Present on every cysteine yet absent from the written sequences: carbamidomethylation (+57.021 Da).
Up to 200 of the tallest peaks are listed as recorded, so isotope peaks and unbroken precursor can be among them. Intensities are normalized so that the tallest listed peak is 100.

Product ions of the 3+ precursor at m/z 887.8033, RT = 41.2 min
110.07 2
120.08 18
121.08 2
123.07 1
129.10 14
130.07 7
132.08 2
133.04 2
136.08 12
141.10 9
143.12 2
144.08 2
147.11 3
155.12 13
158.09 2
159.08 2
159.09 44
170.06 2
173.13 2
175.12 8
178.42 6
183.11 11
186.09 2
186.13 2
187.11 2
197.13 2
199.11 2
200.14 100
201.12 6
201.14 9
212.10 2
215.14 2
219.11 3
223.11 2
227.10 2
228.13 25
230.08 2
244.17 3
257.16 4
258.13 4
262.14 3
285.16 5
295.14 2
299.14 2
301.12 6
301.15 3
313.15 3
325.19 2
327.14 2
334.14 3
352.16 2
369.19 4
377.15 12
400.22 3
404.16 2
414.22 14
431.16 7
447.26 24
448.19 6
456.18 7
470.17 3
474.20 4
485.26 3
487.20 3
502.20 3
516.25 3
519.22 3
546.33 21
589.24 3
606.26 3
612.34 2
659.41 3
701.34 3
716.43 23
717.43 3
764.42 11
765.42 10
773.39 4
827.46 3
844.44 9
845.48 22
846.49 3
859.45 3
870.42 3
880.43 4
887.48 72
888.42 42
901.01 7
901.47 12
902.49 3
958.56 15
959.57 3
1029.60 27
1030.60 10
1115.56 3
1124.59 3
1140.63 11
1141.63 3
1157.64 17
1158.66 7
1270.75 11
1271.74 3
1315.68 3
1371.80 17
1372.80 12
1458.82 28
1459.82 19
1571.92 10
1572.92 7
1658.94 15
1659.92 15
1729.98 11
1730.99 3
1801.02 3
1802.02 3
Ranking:
#1 NIWANDFAASLSTLQALEGIVGKDK - confident
PTMs: none
Elemental formula: C119H189N31O38
Error: +2.7 ppm
Matched intensity: 65%
Neutral mass: 2660.388 Da
Residues whose order the peaks leave open: N1-I2, N5-F7, G22-K23
Peak assignments:
- 120.08: F immonium
- 121.08: F immonium isotope
- 129.10: y1-H2O
- 147.11: y1
- 158.09: AN-CO internal
- 159.08: AS internal
- 159.09: W immonium
- 173.13: SL-CO internal
- 183.11: SL-H2O internal
- 186.09: AN internal
- 186.13: GK internal
- 187.11: y3-NH3++
- 197.13: TL-H2O internal
- 200.14: a2
- 201.12: SL internal
- 201.14: a2 isotope
- 215.14: TL internal
- 219.11: FA internal
- 228.13: b2
- 230.08: ND internal
- 258.13: WA internal
- 262.14: y2
- 301.12: AND internal
- 301.15: GKD internal
- 334.14: DFA internal
- 377.15: NDF internal
- 400.22: VGKD internal
- 414.22: b3
- 447.26: y4
- 448.19: ANDF internal
- 485.26: b4
- 546.33: y5
- 659.41: y6
- 716.43: y7
- 717.43: y7 isotope
- 827.46: y8-H2O
- 845.48: y8
- 901.01: y18++
- 958.56: y9
- 959.57: y9 isotope
- 1029.60: y10
- 1030.60: y10 isotope
- 1124.59: y22++
- 1140.63: y11-NH3
- 1141.63: y11-NH3 isotope
- 1157.64: y11
- 1270.75: y12
- 1271.74: y12 isotope
- 1371.80: y13
- 1372.80: y13 isotope
- 1458.82: y14
- 1459.82: y14 isotope
- 1571.92: y15
- 1572.92: y15 isotope
- 1658.94: y16
- 1729.98: y17
- 1730.99: y17 isotope
- 1801.02: y18
- 1802.02: y18 isotope

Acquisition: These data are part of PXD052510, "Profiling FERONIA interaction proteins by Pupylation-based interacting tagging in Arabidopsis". Species: Arabidopsis thaliana. Conditions of this sample: strain: Col-0; extract: anti-FLAG immunoprecipitation of pupylated proteins. The enzyme used for digestion was trypsin. Setup: Orbitrap Fusion Lumos, HCD.